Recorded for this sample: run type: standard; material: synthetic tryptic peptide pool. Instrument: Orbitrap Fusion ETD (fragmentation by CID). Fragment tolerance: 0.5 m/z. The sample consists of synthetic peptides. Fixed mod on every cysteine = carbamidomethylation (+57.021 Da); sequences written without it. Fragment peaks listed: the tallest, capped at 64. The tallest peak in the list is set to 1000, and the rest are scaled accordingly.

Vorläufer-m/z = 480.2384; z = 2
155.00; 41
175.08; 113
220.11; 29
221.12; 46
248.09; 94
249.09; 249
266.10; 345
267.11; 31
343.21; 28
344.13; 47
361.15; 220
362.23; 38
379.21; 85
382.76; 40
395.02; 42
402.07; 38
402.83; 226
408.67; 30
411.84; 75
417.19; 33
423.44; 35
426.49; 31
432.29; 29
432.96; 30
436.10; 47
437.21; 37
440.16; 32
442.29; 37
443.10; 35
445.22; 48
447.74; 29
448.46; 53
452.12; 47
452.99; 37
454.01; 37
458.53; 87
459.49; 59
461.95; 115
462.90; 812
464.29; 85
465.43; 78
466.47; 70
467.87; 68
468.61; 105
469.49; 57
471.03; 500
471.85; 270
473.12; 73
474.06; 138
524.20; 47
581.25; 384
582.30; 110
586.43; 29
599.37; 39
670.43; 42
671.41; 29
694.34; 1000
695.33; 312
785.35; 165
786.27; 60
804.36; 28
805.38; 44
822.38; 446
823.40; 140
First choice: HQLGYADR
Certainty: 99%
Not ruled out: none found
Modifications: none | Elemental formula: C41H62N14O13 | Precursor mass error: +0.2 ppm | Measured neutral mass: 958.462 Da | Peptide ends: one end was not made by the enzyme | Order taken from the database: none
Peak annotations: 175.08: y1 | 524.20: y4 | 581.25: y5 | 694.34: y6 | 822.38: y7 | 266.10: b2 | 379.21: b3 | 599.37: b5 | 670.43: b6 | 785.35: b7 | 343.21: y3-H2O | 344.13: y3-NH3 | 804.36: y7-H2O | 805.38: y7-NH3 | 402.83: y7-H2O^2 | 248.09: b2-H2O | 249.09: b2-NH3 | 361.15: y3 or b3-H2O | 471.03: p-H2O^2 | 582.30: y5 iso1 | 695.33: y6 iso1 | 786.27: b7 iso1 | 823.40: y7 iso1